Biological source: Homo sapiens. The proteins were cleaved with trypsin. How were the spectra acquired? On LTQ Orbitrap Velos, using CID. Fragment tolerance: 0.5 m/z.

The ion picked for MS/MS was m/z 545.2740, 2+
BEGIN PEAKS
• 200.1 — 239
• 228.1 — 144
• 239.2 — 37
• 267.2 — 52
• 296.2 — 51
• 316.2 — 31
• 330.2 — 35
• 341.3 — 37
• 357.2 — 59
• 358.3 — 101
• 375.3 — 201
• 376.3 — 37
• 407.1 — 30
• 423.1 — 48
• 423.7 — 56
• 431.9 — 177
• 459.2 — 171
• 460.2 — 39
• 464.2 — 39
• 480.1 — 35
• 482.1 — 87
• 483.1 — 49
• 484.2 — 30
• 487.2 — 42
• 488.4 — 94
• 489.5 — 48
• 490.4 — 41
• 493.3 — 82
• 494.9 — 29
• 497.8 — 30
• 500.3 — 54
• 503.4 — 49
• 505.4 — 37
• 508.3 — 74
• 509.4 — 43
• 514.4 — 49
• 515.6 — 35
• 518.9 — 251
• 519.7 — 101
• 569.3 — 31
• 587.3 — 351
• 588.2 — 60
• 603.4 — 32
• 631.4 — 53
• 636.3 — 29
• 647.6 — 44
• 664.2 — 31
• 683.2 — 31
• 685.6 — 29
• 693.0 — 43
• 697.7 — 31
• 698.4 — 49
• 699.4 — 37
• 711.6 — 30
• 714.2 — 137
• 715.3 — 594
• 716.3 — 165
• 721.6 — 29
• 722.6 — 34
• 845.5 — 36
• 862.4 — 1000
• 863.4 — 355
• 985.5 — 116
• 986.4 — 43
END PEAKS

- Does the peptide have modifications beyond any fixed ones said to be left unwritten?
  Yes. Present: a heavy SILAC label on R8.

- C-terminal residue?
  Arginine, i.e. R.

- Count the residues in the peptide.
  Number of residues: 8.

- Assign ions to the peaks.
  a2 200.1 | b2 228.1 | y2 296.2 | b3-H2O 357.2 | y5²⁺ 358.3 | b3 375.3 | b3 iso1 376.3 | y6²⁺ 431.9 | y3 459.2 | y3 iso1 460.2 | y7²⁺ 488.4 | y4-H2O 569.3 | y4 587.3 | y4 iso1 588.2 | a5 603.4 | b5 631.4 | y5-NH3 698.4 | y5 715.3 | y5 iso1 716.3 | y6 862.4 | y6 iso1 863.4

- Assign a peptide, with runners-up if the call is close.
  NLFQQYDR[+6.0201] - near certain, 99%

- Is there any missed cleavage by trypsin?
  No.